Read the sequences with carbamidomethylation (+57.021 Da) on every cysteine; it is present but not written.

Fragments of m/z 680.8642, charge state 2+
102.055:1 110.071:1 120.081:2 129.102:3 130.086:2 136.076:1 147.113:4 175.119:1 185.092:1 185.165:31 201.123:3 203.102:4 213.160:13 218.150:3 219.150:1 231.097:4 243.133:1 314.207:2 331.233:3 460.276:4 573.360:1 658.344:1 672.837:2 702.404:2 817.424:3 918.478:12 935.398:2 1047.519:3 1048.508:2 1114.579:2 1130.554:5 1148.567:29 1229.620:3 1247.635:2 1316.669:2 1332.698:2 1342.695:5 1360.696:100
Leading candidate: IVTETDEIELAK 99%
Mods: none; Molecular formula: C59H101N13O23; Matched intensity: 52%; Bond coverage: 11 of 11; Source protein: Eukaryotic translation initiation factor 2 subunit 1 (NEMVEDRAFT_v1g185797, A7S534); Position in protein: 274-285; Species: Nematostella vectensis; Neutral mass: 1359.714 Da; Order not shown by the fragments: none
Annotated peaks: y(1) (147.113) | y(2) (218.150) | y(3) (331.233) | y(4) (460.276) | y(5) (573.360) | y(6) (702.404) | y(7) (817.424) | y(8) (918.478) | y(9) (1047.519) | y(10) (1148.567) | y(11) (1247.635) | b(2) (213.160) | b(3) (314.207) | y(1)-H2O (129.102) | y(1)-NH3 (130.086) | y(2)-NH3 (201.123) | y(10)-H2O (1130.554) | y(11)-H2O (1229.620) | a(2) (185.165) | internal TE-CO (203.102) | internal TE (231.097) | internal EI (243.133) | imm. E (102.055)

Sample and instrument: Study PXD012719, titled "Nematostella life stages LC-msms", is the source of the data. Sample: Nematostella vectensis. Cleavage enzyme: trypsin. Spectrometer: Q Exactive. Processing: isotope clusters collapsed and converted to charge 1; other peaks left as measured.